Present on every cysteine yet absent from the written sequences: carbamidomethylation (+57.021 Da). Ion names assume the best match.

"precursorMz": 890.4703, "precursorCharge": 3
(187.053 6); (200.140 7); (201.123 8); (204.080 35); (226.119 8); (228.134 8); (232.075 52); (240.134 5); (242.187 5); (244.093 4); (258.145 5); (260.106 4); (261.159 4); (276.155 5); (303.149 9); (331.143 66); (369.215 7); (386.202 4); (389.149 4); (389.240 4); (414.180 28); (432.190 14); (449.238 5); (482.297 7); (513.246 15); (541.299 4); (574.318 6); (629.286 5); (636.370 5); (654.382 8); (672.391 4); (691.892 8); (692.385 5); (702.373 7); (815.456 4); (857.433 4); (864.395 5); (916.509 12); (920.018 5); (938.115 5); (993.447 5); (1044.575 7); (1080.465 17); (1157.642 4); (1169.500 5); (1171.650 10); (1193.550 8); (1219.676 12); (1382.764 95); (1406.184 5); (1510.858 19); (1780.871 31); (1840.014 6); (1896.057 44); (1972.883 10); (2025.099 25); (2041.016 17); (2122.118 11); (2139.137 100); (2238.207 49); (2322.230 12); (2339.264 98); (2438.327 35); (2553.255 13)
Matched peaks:
| m/z | ion |
|---|---|
| 276.155 | y2 +EK |
| 389.240 | y3 +I |
| 574.318 | y5 +NA |
| 702.373 | y6 +Q |
| 815.456 | y7 +L |
| 916.509 | y8 +T |
| 1044.575 | y9 +Q |
| 1157.642 | y10 +I |
| 1382.764 | y12 +PQ |
| 691.892 | y12²⁺ |
| 1510.858 | y13 +K |
| 920.018 | y16²⁺ +SQL |
| 1896.057 | y17 +G |
| 2025.099 | y18 +E |
| 2139.137 | y19 +N |
| 2238.207 | y20 +V |
| 2339.264 | y21 +T |
| 2438.327 | y22 +V |
| 1219.676 | y22²⁺ |
| 232.075 | b2 +CA |
| 331.143 | b3 +V |
| 432.190 | b4 +T |
| 258.145 | y2-H2O |
| 2122.118 | y19-NH3 |
| 2322.230 | y21-NH3 |
| 414.180 | b4-H2O |
| 513.246 | b5-H2O |
| 204.080 | a2 |
| 303.149 | a3 |
| 201.123 | int VT |
| 226.119 | int PQ |
| 242.187 | int LK |
| 244.093 | int NE |
| 386.202 | int GSQL |
Putative peptide: CAVTVNEGSQLKPQIQTLQNAIEK [confident, 99%]
Modifications: only the fixed ones
Formula: C113H193N33O39S
Theoretical neutral mass: 2668.3854 Da
Bond coverage: 17 of 23
Protein: Ribosomal protein eL8/eL30/eS12/Gadd45 domain-containing protein (NEMVEDRAFT_v1g170685, A7SHG4)
Taxon: Nematostella vectensis
Termini: one end was not made by the enzyme
Order not fixed by the main ion series: C1-A2, S9-L11, P13-Q14, N20-A21, E23-K24

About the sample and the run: The specimen is from Nematostella vectensis. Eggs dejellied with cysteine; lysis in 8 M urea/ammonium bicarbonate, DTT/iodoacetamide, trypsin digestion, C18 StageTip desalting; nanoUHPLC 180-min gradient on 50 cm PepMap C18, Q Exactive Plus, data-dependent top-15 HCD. Enzyme used for proteolysis: trypsin. Charge deconvolution was applied to those fragments whose charge was readable.